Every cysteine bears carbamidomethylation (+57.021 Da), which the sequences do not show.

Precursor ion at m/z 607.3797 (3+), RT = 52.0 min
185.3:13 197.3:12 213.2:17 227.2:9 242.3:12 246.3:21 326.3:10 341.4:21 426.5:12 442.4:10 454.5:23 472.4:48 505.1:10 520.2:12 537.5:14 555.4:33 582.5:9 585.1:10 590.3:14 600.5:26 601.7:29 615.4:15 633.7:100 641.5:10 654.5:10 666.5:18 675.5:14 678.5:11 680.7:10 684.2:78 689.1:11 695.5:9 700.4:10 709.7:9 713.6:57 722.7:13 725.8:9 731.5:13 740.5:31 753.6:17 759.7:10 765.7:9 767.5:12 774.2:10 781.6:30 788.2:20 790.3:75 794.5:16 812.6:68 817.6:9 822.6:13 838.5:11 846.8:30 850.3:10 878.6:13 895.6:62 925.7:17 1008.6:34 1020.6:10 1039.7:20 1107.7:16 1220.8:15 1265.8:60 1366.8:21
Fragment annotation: 246.3: y2, 472.4: y4, 600.5: y5, 713.6: y6, 812.6: y7, 925.7: y8, 1039.7: y9, 585.1: y10^2, 1265.8: y11, 633.7: y11^2, 1366.8: y12, 684.2: y12^2, 740.5: y13^2, 790.3: y14^2, 846.8: y15^2, 242.3: b2, 341.4: b3, 454.5: b4, 555.4: b5, 781.6: b7, 895.6: b8, 1008.6: b9, 505.1: b9^2, 1107.7: b10, 1220.8: b11, 788.2: b14^2, 582.5: y5-18, 695.5: y6-18, 731.5: y13-18^2, 537.5: b5-18, 426.5: a4, 753.6: a7, 601.7: prec-18^3
Putative peptide: KIVITPENIVLKPEVK
Certainty: confident, 99%
Modifications: none | Formula: C85H150N20O23 | Intensity explained: 74% | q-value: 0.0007 | Precursor neutral mass: 1819.117 Da | Order not shown by the fragments: P13-E14, V15-K16

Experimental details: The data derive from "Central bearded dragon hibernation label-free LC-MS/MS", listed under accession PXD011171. Taxon: Pogona vitticeps. Proteolysis was carried out with trypsin. Recorded on Orbitrap Fusion Lumos. The fragment scans are low resolution (about ±0.5 m/z).